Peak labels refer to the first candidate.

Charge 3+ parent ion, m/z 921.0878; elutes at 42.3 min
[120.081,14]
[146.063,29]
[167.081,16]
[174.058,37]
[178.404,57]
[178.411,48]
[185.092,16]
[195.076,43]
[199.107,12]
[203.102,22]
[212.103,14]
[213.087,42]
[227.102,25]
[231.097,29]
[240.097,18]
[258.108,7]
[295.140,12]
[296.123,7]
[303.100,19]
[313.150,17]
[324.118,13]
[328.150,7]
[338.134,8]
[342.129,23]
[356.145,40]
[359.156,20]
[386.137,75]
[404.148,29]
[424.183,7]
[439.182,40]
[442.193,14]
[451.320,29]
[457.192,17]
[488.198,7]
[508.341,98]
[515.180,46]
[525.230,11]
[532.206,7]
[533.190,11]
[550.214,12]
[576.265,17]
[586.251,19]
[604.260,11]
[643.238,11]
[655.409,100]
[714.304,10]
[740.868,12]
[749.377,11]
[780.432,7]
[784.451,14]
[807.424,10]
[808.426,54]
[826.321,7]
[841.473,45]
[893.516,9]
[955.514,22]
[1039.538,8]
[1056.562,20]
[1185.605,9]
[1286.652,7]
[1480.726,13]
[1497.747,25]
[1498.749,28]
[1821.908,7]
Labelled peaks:
y(1): 451.320
y(2): 508.341
y(3): 655.409
y(4): 784.451
y(5): 841.473
y(6): 955.514
y(7): 1056.562
y(8): 1185.605
y(9): 1286.652
y(11): 1497.747
y(11) 2+: 749.377
b(1): 174.058
b(2): 303.100
b(3): 404.148
b(4): 533.190
y(7)-NH3: 1039.538
y(11)-NH3: 1480.726
y(11)-NH3 2+: 740.868
b(3)-H2O: 386.137
b(4)-H2O: 515.180
b(5)-H2O: 643.238
a(1): 146.063
int(PE-CO): 199.107
int(ET-CO): 203.102
int(PN): 212.103
int(ET-H2O): 213.087
int(PE): 227.102
int(ET): 231.097
int(EQ-H2O): 240.097
int(EQ): 258.108
int(PNT-H2O): 295.140
int(PNT): 313.150
int(PEE-H2O): 338.134
int(PEE): 356.145
int(TEQ): 359.156
int(PNTE): 442.193
int(PEET): 457.192
int(ETEQ): 488.198
int(PEETF): 604.260
imm. F: 120.081
y(11) 13C: 1498.749
Best candidate: [Acetyl]-METEQPEETFPNTETNGEFGK[TMTpro], probability 99%
PTMs: acetylation on the N-terminus and a TMTpro tag on K21
Chemical formula: C112[13C]7H178N26[15N]2O45S
Monoisotopic mass: 2760.2397 Da
Precursor error: +0.7 ppm
Bond coverage: 14 of 20
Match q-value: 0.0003
Protein: Heterogeneous nuclear ribonucleoprotein K (HNRNPK, P61978)
Species: Homo sapiens
Residues whose order the peaks leave open: Q5-F10, P11-N12

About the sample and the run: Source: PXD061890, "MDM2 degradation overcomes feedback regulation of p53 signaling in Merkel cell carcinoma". Material from Homo sapiens was analysed. Proteolysis: trypsin. The mass spectrometer used was Orbitrap Fusion Lumos, with HCD as the fragmentation method.